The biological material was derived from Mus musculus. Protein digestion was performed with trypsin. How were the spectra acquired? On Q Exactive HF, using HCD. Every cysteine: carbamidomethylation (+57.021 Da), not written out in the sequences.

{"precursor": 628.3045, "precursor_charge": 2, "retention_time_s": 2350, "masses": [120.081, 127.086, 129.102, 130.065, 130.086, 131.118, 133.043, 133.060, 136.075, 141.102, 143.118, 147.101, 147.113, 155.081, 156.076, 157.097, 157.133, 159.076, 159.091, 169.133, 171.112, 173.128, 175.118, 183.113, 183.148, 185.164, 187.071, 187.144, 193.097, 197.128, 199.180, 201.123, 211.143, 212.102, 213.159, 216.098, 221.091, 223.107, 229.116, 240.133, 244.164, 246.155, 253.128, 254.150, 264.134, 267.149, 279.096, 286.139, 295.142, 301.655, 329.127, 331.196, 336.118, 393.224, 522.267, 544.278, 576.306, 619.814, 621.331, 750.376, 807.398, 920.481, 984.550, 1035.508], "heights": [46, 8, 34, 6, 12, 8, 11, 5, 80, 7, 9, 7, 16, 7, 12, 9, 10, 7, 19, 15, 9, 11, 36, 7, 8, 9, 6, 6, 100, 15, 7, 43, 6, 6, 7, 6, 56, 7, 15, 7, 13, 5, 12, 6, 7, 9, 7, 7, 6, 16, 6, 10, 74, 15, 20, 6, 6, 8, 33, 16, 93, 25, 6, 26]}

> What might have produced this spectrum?
  GYDLGEVEFAR [99%]

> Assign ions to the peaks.
120.08 (F immonium), 136.08 (Y immonium), 143.12 (int(LG-CO)), 159.08 (int(GE-CO)), 171.11 (int(LG)), 175.12 (y1), 187.07 (int(GE)), 193.10 (a2), 201.12 (int(DL-CO)), 221.09 (b2), 229.12 (int(DL)), 246.16 (y2), 279.10 (int(YD)), 286.14 (int(DLG)), 336.12 (b3), 393.22 (y3), 522.27 (y4), 621.33 (y5), 750.38 (y6), 807.40 (y7), 920.48 (y8), 1035.51 (y9)

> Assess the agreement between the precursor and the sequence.
The expected m/z is 628.3013, making the error +5.1 ppm.

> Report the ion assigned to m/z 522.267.
The signal at m/z 522.267 corresponds to y4, namely the last 4 residues (EFAR), charge 1+.

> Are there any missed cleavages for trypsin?
Zero missed sites.